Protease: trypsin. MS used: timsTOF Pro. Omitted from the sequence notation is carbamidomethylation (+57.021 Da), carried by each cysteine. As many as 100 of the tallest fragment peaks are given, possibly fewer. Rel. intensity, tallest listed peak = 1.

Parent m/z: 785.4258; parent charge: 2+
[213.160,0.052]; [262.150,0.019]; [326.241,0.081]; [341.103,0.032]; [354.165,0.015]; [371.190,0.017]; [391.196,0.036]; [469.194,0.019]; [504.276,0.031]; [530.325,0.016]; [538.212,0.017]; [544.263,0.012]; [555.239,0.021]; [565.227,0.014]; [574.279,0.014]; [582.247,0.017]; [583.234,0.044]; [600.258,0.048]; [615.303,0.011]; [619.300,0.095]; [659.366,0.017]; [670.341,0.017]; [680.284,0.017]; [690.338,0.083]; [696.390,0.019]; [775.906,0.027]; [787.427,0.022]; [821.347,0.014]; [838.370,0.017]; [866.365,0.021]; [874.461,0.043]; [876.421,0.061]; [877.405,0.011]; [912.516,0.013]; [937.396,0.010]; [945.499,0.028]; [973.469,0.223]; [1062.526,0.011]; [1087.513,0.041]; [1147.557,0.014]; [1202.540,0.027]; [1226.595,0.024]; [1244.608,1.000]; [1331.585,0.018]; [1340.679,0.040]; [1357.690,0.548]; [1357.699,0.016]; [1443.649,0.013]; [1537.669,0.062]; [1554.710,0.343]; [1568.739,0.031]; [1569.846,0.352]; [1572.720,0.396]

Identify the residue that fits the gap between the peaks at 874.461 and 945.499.
The step is 71.038; alanine (A) has residue mass 71.037 and matches it.

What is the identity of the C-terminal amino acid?
Arginine, i.e. R.

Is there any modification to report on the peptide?
No, there is none to report.

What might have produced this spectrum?
1. IVLPSDASQEELLR	0.99

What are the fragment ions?
213.160 = b2, 326.241 = b3, 530.325 = y4, 574.279 = y10²⁺, 659.366 = y5, 670.341 = y12-H2O²⁺, 696.390 = b7, 787.427 = y6, 874.461 = y7, 945.499 = y8, 1147.557 = y10, 1226.595 = y11-H2O, 1244.608 = y11, 1340.679 = y12-NH3, 1357.699 = y12, 1569.846 = precursor

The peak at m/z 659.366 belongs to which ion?
Ion y5 is the peak at m/z 659.366: the last 5 residues (EELLR), charge 1+.

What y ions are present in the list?
y4, y5, y6, y7, y8, y10, y11 and y12.